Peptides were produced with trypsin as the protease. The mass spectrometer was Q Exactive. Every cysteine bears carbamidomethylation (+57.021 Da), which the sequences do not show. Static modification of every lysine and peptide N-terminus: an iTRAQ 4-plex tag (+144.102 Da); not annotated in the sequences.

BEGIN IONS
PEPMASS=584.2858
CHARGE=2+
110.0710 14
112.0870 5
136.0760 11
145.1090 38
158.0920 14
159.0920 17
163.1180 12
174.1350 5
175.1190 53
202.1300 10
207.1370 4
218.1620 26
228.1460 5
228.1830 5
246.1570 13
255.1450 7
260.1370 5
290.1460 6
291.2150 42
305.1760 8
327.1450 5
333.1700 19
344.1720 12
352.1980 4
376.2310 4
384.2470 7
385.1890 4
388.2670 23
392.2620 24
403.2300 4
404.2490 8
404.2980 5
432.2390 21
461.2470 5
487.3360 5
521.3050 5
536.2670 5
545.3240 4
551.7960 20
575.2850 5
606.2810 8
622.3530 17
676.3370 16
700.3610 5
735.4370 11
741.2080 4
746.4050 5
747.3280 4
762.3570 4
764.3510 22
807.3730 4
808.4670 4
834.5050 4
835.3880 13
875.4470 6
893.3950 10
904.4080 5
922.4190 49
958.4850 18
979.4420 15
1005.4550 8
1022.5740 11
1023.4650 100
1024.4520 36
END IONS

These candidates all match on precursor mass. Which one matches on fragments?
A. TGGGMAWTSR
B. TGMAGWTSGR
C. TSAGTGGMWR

C, that is, TSAGTGGMWR. b and y ions with a match: 3 for A, 3 for B and 9 for C.

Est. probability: 0.99
Ions assigned: 112.0870 is Imm-R-NH3 | 145.1090 is intact tag | 158.0920 is y1-NH3 | 159.0920 is Imm-W | 175.1190 is y1 | 218.1620 is a1 | 246.1570 is b1 | 344.1720 is y2-NH3 | 376.2310 is a3 | 461.2470 is b4 | 575.2850 is parent-H2O++ | 606.2810 is y5 | 676.3370 is b7 | 747.3280 is y7-NH3 | 764.3510 is y7 | 807.3730 is b8 | 835.3880 is y8 | 904.4080 is y9-H2O | 922.4190 is y9